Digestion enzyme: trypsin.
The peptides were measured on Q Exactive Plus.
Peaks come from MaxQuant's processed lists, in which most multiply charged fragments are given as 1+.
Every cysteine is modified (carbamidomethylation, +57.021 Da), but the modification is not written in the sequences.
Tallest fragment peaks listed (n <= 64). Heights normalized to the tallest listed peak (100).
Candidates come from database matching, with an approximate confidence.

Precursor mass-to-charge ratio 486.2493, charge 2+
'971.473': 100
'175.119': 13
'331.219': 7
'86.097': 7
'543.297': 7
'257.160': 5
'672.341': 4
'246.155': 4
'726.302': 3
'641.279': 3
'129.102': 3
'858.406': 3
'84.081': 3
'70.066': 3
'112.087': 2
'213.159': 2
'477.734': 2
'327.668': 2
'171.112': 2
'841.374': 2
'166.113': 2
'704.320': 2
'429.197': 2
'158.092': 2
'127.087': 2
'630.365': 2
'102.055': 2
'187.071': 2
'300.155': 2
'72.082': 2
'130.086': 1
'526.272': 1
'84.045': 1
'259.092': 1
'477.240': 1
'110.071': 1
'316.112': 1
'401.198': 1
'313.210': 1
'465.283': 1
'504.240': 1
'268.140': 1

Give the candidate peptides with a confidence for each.
  LGEEPDRR (confidence 99%)

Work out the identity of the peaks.
70.066,imm. P
84.045,imm. E-H2O
86.097,imm. L/I
102.055,imm. E
112.087,imm. R-NH3
158.092,y1-NH3
171.112,b2
175.119,y1
300.155,b3
313.210,y2-H2O
316.112,internal GEE
327.668,y5-H2O 2+
331.219,y2
401.198,y6 2+
429.197,b4
477.240,precursor-H2O 2+
477.734,precursor-NH3 2+
526.272,y4-NH3
543.297,y4
641.279,b6
672.341,y5
841.374,y7-NH3
858.406,y7

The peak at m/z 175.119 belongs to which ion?
The ion y1 accounts for m/z 175.119: the last residue (R), charge 1+.

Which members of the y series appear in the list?
y1, y2, y4, y5, y6 and y7.